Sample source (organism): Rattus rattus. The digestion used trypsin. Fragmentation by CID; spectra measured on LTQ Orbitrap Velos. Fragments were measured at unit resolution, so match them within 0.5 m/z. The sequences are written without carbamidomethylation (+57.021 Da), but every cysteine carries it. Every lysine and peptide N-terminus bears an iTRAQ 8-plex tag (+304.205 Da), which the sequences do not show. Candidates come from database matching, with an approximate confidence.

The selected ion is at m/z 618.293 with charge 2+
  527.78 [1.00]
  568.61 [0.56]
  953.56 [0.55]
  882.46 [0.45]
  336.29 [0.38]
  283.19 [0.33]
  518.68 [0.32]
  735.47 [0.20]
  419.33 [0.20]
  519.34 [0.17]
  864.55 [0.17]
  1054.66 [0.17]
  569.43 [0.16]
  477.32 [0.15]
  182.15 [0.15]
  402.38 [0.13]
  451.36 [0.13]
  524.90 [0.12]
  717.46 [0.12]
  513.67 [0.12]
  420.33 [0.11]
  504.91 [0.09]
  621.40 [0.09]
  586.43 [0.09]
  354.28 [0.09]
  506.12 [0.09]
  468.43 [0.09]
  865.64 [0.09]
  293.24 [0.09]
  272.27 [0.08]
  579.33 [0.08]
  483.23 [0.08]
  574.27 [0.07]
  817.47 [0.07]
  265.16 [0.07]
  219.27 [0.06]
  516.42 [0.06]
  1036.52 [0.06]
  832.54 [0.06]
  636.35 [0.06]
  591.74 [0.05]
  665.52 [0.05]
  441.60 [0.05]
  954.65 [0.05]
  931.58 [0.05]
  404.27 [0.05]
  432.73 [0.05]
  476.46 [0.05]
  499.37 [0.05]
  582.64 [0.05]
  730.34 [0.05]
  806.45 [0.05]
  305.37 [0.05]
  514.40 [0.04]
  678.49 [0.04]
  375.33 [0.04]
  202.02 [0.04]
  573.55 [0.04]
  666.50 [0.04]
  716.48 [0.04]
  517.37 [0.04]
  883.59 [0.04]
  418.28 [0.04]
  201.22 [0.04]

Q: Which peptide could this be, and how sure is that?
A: NSDGGFATY
Probability: 99%
Runners-up: -

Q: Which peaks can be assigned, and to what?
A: 182.15 [y_1+] | 265.16 [y_2-H2O+] | 283.19 [y_2+] | 354.28 [y_3+] | 419.33 [b_1+] | 483.23 [y_4-H2O+] | 621.40 [b_3+] | 678.49 [b_4+] | 717.46 [b_5-H2O+] | 730.34 [y_7+] | 735.47 [b_5+] | 817.47 [y_8+] | 864.55 [b_6-H2O+] | 865.64 [b_6-H2O+ isotope] | 882.46 [b_6+] | 883.59 [b_6+ isotope] | 953.56 [b_7+] | 954.65 [b_7+ isotope] | 1036.52 [b_8-H2O+] | 1054.66 [b_8+]

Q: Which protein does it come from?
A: Lanosterol synthase (Lss, P48450, Rattus norvegicus), residues 496 to 504.